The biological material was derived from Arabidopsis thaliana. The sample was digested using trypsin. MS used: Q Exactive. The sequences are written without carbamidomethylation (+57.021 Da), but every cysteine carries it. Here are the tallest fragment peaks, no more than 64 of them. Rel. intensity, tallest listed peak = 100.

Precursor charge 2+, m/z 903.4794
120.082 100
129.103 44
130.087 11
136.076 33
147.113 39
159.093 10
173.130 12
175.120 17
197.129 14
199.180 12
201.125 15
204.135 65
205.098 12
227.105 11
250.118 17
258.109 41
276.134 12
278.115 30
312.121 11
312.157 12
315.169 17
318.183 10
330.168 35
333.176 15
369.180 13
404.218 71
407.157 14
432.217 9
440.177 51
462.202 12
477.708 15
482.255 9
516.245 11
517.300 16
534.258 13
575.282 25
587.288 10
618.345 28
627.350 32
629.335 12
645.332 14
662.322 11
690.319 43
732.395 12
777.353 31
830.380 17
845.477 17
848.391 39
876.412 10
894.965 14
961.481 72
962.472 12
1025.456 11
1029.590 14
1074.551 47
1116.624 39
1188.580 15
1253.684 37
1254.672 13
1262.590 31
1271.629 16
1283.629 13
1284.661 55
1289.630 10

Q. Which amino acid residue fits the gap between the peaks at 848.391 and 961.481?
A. A gap of 113.090 fits leucine or isoleucine (L/I), residue mass 113.084.

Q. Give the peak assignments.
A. 147.113 = y1, 204.135 = y2, 333.176 = y3, 404.218 = y4, 517.300 = y5, 618.345 = y6, 732.395 = y7, 845.477 = y8, 1029.590 = y10, 1116.624 = y11, 1253.684 = y12, 627.350 = y12²⁺, 312.121 = b3, 440.177 = b4, 690.319 = b6, 777.353 = b7, 848.391 = b8, 961.481 = b9, 1074.551 = b10, 1188.580 = b11, 1289.630 = b12, 645.332 = b12²⁺, 129.103 = y1-H2O, 130.087 = y1-NH3, 315.169 = y3-H2O, 830.380 = b8-H2O, 1271.629 = b12-H2O, 662.322 = a6, 894.965 = precursor-NH3²⁺, 258.109 = internal-EQ

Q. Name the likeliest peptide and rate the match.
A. (pyro)-QAEQIHSAIINTIAEGK 99%